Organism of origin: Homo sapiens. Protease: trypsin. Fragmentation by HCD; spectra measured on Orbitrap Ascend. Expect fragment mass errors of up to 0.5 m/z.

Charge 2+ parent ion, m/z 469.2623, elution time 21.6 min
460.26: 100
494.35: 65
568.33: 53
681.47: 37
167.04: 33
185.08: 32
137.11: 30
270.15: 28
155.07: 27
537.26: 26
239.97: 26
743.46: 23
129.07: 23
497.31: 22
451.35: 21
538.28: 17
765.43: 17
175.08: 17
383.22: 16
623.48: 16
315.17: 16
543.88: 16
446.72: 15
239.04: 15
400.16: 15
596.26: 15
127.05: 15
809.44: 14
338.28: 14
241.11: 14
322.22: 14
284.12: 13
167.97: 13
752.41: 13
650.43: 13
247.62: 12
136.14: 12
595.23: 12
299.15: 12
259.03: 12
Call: QQIANLDK(+8) (0.99)
PTMs: a heavy SILAC label on K8; Molecular formula: C33[13C]6H68N10[15N]2O14; Calculated mass: 936.5120 Da; Explained intensity: 44%; Bond coverage: 7 of 7; Protein match: Ubiquitin carboxyl-terminal hydrolase 39 (USP39, Q53GS9); Residues: 200-207; Organism: Homo sapiens; Order not shown by the fragments: none
Ion assignments: 155.07: y1+ | 270.15: y2+ | 383.22: y3+ | 497.31: y4+ | 568.33: y5+ | 681.47: y6+ | 809.44: y7+ | 137.11: y1-H2O+ | 239.04: b2-H2O+ | 537.26: b5-H2O+ | 650.43: b6-H2O+ | 765.43: b7-H2O+ | 460.26: prec-H2O++